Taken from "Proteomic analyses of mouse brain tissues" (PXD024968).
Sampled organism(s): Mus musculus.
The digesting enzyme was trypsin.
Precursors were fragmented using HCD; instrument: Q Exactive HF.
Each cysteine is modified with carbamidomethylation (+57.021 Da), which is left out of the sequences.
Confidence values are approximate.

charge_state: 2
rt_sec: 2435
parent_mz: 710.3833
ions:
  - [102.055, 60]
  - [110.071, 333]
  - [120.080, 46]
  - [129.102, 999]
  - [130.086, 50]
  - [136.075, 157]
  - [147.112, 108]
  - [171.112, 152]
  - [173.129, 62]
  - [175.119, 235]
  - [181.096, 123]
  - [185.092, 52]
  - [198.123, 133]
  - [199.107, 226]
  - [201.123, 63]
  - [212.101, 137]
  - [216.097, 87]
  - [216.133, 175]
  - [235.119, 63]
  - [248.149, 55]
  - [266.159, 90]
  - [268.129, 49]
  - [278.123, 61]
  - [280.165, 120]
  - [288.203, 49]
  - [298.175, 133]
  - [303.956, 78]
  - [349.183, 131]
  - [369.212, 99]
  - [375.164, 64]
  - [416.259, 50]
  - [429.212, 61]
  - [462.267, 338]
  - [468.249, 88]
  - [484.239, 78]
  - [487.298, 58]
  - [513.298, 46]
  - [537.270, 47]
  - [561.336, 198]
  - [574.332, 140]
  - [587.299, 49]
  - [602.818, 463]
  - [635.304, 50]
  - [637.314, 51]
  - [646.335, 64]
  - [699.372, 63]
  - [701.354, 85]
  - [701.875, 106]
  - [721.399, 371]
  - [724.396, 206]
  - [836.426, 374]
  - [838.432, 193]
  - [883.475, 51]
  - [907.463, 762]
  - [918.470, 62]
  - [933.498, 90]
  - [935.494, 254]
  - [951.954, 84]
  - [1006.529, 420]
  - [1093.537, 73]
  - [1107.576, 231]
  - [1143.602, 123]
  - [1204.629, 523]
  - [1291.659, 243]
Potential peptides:
  KSPTVADFSAQIR (99%)
Modifications: none
Calculated monoisotopic mass: 1418.7518 Da
Share of listed intensity explained: 54%
Protein match: Cullin-associated NEDD8-dissociated protein 2 (Cand2, Q6ZQ73)
Species: Mus musculus
Explained peaks: 175.119 is y1, 288.203 is y2, 416.259 is y3, 487.298 is y4, 574.332 is y5, 721.399 is y6, 836.426 is y7, 907.463 is y8, 1006.529 is y9, 1107.576 is y10, 1204.629 is y11, 602.818 is y11^2, 1291.659 is y12, 646.335 is y12^2, 216.133 is b2, 513.298 is b5, 699.372 is b7, 198.123 is b2-H2O, 199.107 is b2-NH3, 701.875 is precursor-NH3^2, 171.112 is int VA, 173.129 is int TV-CO, 185.092 is int SP, 201.123 is int TV, 280.165 is int PTV-H2O, 298.175 is int PTV, 369.212 is int PTVA, 484.239 is int PTVAD, 120.080 is immonium F